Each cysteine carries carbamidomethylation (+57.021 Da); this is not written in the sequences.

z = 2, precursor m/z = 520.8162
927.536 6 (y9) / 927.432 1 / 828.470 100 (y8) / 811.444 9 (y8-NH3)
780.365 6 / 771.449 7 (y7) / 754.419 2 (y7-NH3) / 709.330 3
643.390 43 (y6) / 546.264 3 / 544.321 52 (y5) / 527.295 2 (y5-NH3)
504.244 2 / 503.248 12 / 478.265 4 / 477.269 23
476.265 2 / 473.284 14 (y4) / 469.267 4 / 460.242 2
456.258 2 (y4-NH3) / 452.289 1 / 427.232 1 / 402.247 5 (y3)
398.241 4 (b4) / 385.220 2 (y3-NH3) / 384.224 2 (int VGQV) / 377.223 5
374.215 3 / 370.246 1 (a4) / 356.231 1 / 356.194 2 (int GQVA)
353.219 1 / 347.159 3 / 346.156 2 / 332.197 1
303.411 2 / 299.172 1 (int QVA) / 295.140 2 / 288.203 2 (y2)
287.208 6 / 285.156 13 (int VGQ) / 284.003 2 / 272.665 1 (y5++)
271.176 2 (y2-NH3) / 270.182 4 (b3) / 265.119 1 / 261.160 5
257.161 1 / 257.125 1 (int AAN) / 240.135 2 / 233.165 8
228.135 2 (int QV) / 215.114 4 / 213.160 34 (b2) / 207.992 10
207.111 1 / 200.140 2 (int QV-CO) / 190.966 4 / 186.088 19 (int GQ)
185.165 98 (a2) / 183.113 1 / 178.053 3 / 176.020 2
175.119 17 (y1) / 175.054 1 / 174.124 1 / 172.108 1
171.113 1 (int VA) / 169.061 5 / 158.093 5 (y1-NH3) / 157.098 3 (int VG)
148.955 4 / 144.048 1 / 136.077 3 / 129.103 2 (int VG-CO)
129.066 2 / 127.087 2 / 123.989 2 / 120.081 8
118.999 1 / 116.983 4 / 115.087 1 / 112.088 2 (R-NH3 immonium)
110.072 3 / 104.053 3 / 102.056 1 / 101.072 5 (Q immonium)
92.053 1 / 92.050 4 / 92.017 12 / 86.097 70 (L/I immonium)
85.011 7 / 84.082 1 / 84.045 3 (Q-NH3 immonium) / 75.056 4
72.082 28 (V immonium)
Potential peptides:
  LVGQVAANLR: 99%
Modifications: none
Elemental formula: C45H81N15O13
Theoretical neutral mass: 1039.6138 Da
Species: Candidatus Nitrospira
Precursor neutral mass: 1039.618 Da

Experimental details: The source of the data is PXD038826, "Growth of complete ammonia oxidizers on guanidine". The analysed material came from Candidatus Nitrospira inopinata. Enzyme: trypsin. Measured on Q Exactive HF (HCD).